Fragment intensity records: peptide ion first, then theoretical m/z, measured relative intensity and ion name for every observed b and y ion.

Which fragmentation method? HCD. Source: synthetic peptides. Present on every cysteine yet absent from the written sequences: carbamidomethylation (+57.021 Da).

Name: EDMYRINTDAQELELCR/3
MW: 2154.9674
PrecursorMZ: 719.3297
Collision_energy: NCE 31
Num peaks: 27
175.119 23 y1
245.077 24 b2
335.150 23 y2
345.684 3 y5(2+)
376.117 3 b3
448.234 53 y3
569.745 3 b9(2+)
577.276 73 y4
605.264 4 b10(2+)
690.360 100 y5
695.282 11 b5
733.814 5 b12(2+)
790.357 17 b13(2+)
808.366 5 b6
809.404 8 y13(2+)
819.403 80 y6
890.936 9 y14(2+)
922.409 11 b7
947.461 30 y7
956.456 20 y15(2+)
1018.499 15 y8
1023.456 4 b8
1133.526 5 y9
1138.483 31 b9
1209.521 30 b10
1337.579 5 b11
1466.622 4 b12

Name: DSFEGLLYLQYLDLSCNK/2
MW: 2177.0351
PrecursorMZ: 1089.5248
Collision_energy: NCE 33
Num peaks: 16
147.113 4 y1
261.156 24 y2
421.186 43 y3
508.218 100 y4
536.199 23 b5
621.302 79 y5
649.283 47 b6
736.329 71 y6
762.367 30 b7
849.413 41 y7
925.430 9 b8
1012.477 60 y8
1140.535 45 y9
1253.620 68 y10
1416.683 68 y11
1529.767 35 y12

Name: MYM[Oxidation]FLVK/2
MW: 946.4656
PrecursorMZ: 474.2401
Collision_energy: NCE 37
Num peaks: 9
147.113 100 y1
246.181 79 y2
295.111 47 b2
359.265 30 y3
442.146 22 b3
506.334 40 y4
589.215 4 b4
653.369 24 y5
816.432 16 y6

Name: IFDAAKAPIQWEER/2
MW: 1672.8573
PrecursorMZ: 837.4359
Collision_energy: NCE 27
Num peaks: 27
175.119 5 y1
261.160 6 b2
304.162 8 y2
376.187 18 b3
433.204 2 y3
447.224 14 b4
514.762 1 y8(2+)
518.261 20 b5
578.809 10 y9(2+)
614.328 7 y10(2+)
619.283 4 y4
646.356 14 b6
649.846 18 y11(2+)
707.360 17 y12(2+)
717.393 47 b7
747.342 6 y5
780.894 12 y13(2+)
860.426 1 y6
927.530 1 b9
957.479 100 y7
1028.516 72 y8
1055.588 2 b10
1156.611 25 y9
1227.648 11 y10
1298.685 4 y11
1370.710 1 b12
1413.712 6 y12

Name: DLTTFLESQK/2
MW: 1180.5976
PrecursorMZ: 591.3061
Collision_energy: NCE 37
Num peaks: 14
147.113 26 y1
229.118 86 b2
275.171 18 y2
330.166 22 b3
362.203 100 y3
376.203 3 y6(2+)
426.727 1 y7(2+)
431.214 2 b4
491.246 61 y4
578.282 2 b5
604.330 64 y5
751.398 65 y6
852.446 44 y7
953.494 41 y8

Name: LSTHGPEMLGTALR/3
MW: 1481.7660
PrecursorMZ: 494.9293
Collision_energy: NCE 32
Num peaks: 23
175.119 9 y1
201.123 2 b2
230.648 1 y4(2+)
288.203 4 y2
359.240 10 y3
361.677 2 b7(2+)
427.197 2 b8(2+)
439.230 5 b4
460.288 13 y4
496.251 5 b5
517.309 100 y5
591.308 4 y11(2+)
630.393 27 y6
641.832 2 y12(2+)
685.348 5 y13(2+)
722.347 26 b7
761.434 5 y7
853.387 29 b8
890.476 1 y8
966.471 1 b9
987.529 3 y9
1023.493 1 b10
1044.551 5 y10

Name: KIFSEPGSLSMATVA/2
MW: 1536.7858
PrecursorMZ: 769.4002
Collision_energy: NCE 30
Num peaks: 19
189.123 71 y2
242.186 18 b2
290.171 12 y3
389.255 15 b3
476.287 13 b4
480.263 10 b9(2+)
523.779 45 b10(2+)
589.300 8 b11(2+)
605.329 100 b5
624.818 25 b12(2+)
675.342 26 b13(2+)
702.382 15 b6
846.436 29 b8
933.471 17 y10
959.520 50 b9
1046.552 74 b10
1177.592 31 b11
1248.629 37 b12
1349.677 30 b13

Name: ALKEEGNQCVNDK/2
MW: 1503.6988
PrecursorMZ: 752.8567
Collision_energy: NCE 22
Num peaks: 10
147.113 17 y1
376.183 12 y3
442.266 15 b4
571.309 23 b5
660.796 100 y11(2+)
934.405 54 y8
1063.447 42 y9
1129.531 18 b10
1192.490 69 y10
1358.600 14 b12

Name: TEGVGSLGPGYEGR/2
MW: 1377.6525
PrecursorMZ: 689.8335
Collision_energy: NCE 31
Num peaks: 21
175.119 13 y1
231.098 40 b2
232.140 9 y2
288.119 65 b3
361.183 10 y3
368.175 4 y7(2+)
387.187 12 b4
444.209 7 b5
468.233 4 y9(2+)
524.246 4 y4
574.788 5 y12(2+)
581.268 4 y5
639.310 4 y13(2+)
678.321 51 y6
735.342 100 y7
848.426 29 y8
855.421 8 b10
935.458 24 y9
992.480 95 y10
1091.548 7 y11
1148.569 26 y12

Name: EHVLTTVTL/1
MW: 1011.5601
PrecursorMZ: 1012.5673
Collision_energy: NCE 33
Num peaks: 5
267.109 68 b2
366.177 100 b3
479.261 21 b4
580.309 8 b5
681.357 7 b6

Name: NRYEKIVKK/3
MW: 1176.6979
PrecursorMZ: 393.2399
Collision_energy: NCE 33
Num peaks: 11
147.113 100 y1
271.151 24 b2
275.208 42 y2
374.276 18 y3
402.722 10 b6(2+)
434.215 16 b3
452.256 13 b7(2+)
487.360 14 y4
563.257 34 b4
691.352 42 b5
804.436 14 b6

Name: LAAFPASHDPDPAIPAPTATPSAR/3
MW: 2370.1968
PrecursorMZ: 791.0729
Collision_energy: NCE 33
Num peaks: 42
175.119 3 y1
185.128 12 b2
215.624 1 y4(2+)
246.156 1 y2
256.166 19 b3
266.148 1 y5(2+)
333.188 1 y3
352.190 1 y7(2+)
400.717 67 y8(2+)
403.234 4 b4
430.241 13 y4
436.235 4 y9(2+)
484.762 9 y10(2+)
500.287 1 b5
531.289 7 y5
541.304 3 y11(2+)
561.764 3 b11(2+)
571.324 1 b6
602.326 15 y6
610.291 4 b12(2+)
645.809 3 b13(2+)
658.356 1 b7
703.373 14 y7
731.388 1 y15(2+)
750.878 1 b15(2+)
795.415 3 b8
800.426 46 y8
857.431 1 y17(2+)
871.463 9 y9
910.442 13 b9
936.466 1 y19(2+)
968.516 100 y10
984.992 1 y20(2+)
1007.495 1 b10
1081.600 2 y11
1122.521 13 b11
1152.637 1 y12
1219.574 1 b12
1249.690 2 y13
1290.611 15 b13
1403.695 10 b14
1461.770 1 y15

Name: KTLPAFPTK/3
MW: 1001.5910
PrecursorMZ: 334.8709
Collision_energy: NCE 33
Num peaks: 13
147.113 64 y1
173.110 19 y3(2+)
230.150 22 b2
246.644 3 y4(2+)
248.160 83 y2
256.166 2 b5(2+)
343.234 42 b3
345.213 100 y3
428.750 2 b8(2+)
437.755 4 y8(2+)
440.287 7 b4
492.282 12 y4
511.324 24 b5